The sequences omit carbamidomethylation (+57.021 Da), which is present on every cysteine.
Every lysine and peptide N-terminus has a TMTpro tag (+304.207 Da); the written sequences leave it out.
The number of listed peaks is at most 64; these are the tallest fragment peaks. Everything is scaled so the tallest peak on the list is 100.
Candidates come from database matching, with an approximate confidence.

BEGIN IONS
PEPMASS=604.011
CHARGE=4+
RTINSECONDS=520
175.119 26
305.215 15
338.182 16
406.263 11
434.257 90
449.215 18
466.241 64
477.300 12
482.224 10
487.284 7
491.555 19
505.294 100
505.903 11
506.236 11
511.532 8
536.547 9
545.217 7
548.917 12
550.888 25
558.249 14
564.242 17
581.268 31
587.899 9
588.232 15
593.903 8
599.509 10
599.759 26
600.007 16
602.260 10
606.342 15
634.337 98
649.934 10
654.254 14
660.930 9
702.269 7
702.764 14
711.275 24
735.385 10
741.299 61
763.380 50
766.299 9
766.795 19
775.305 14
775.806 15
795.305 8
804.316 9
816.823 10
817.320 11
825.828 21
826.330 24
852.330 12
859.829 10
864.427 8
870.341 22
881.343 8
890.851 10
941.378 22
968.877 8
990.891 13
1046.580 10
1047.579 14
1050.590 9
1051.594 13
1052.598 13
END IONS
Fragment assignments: no assignments
First choice: no peptide assigned

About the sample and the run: The biological source of the sample is Mus musculus. Conditions of this sample: multiplex: pooled TMTpro-16plex channels of mixed experimental conditions. Enzymatic digestion was performed using trypsin. For these measurements the instrument was Orbitrap Eclipse and fragmentation was done by HCD.